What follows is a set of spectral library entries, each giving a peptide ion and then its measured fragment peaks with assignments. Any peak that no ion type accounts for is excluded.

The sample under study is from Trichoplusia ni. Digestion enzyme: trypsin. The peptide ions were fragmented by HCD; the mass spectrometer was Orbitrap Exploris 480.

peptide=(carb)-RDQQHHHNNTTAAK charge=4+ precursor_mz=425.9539
129.102 Th, 9999 <y1-18>
130.086 Th, 9057 <y1-17>
145.097 Th, 776 <y3^2>
147.113 Th, 7724 <y1>
173.092 Th, 1634 <int(TA)>
200.114 Th, 1194 <b1>
200.139 Th, 1149 <y2-18>
218.150 Th, 6191 <y2>
247.131 Th, 823 <int(HH-28)>
252.108 Th, 1157 <int(HN)>
275.125 Th, 2104 <int(HH)>
289.187 Th, 3723 <y3>
315.141 Th, 3017 <b2>
328.151 Th, 755 <b7^3>
366.164 Th, 2446 <b8^3>
389.171 Th, 2863 <int(HHN)>
390.234 Th, 5107 <y4>
404.178 Th, 5898 <b9^3>
421.697 Th, 1208 <prec-17^4>
421.950 Th, 668 <prec-17^4 M+1>
423.190 Th, 4301 <b6^2>
428.719 Th, 513 <y8^2>
437.861 Th, 730 <b10^3>
443.200 Th, 2320 <b3>
483.211 Th, 741 <b7-17^2>
491.283 Th, 1855 <y5>
491.721 Th, 2556 <b7^2>
497.247 Th, 954 <y9^2>
540.230 Th, 1169 <b8-17^2>
543.264 Th, 1052 <a4>
548.743 Th, 2734 <b8^2>
554.232 Th, 601 <b4-17>
557.259 Th, 732 <y10-17^2>
571.259 Th, 3493 <b4>
597.252 Th, 1869 <b9-17^2>
605.326 Th, 990 <y6>
605.765 Th, 3012 <b9^2>
647.282 Th, 1463 <b10-18^2>
656.290 Th, 565 <b10^2>
680.322 Th, 519 <a5>
691.294 Th, 1632 <b5-17>
697.806 Th, 961 <b11-18^2>
698.306 Th, 1250 <b11-18^2 M+1>
708.316 Th, 5131 <b5>
719.371 Th, 829 <y7>
733.324 Th, 748 <b12-18^2>
817.380 Th, 622 <a6>
828.352 Th, 1532 <b6-17>
845.375 Th, 3261 <b6>
Confidence in the match: 85%

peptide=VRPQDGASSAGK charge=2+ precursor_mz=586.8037
129.102 Th, 9999 <y1-18>
130.086 Th, 3904 <y1-17>
147.113 Th, 7012 <y1>
186.123 Th, 2583 <y2-18>
187.108 Th, 916 <y2-17>
204.134 Th, 9010 <y2>
226.117 Th, 576 <int(PQ)>
239.150 Th, 5411 <b2-17>
256.177 Th, 2202 <b2>
275.172 Th, 3458 <y3>
327.171 Th, 919 <b6^2>
341.144 Th, 728 <int(PQD)>
362.203 Th, 959 <y4>
362.691 Th, 1044 <b7^2>
406.205 Th, 704 <b8^2>
440.716 Th, 1700 <b9-18^2>
449.234 Th, 754 <y5>
459.220 Th, 1617 <y10^2>
577.294 Th, 1914 <y7>
577.796 Th, 2622 <prec-18^2>
596.315 Th, 5318 <b5>
653.337 Th, 1217 <b6>
724.375 Th, 2270 <b7>
783.408 Th, 1098 <a8>
793.397 Th, 872 <b8-18>
811.406 Th, 2140 <b8>
870.437 Th, 1161 <a9>
880.433 Th, 1947 <b9-18>
898.437 Th, 4510 <b9>
917.433 Th, 4370 <y10>
941.479 Th, 6320 <a10>
969.473 Th, 5635 <b10>
998.497 Th, 1973 <a11>
1026.495 Th, 4933 <b11>
Confidence in the match: 99%

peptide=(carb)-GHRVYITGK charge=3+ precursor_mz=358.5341
129.102 Th, 9999 <y1-18>
130.086 Th, 6271 <y1-17>
136.076 Th, 7007 <imm(Y)>
147.113 Th, 5719 <y1>
186.123 Th, 1409 <y2-18>
187.107 Th, 671 <y2-17>
197.601 Th, 2288 <b3^2>
204.134 Th, 4940 <y2>
238.094 Th, 839 <b2>
247.135 Th, 2022 <b4^2>
305.182 Th, 6319 <y3>
320.154 Th, 620 <b5-17^2>
328.667 Th, 3608 <b5^2>
352.858 Th, 1145 <prec-17^3>
377.168 Th, 675 <b3-17>
385.207 Th, 578 <b6^2>
394.195 Th, 2374 <b3>
418.265 Th, 1399 <y4>
418.753 Th, 1649 <y7^2>
465.269 Th, 845 <a4>
476.236 Th, 1083 <b4-17>
487.283 Th, 1216 <y8^2>
493.263 Th, 3690 <b4>
581.329 Th, 734 <y5>
628.331 Th, 854 <a5>
639.301 Th, 1238 <b5-17>
656.327 Th, 5160 <b5>
741.416 Th, 668 <a6>
769.412 Th, 1341 <b6>
Confidence in the match: 85%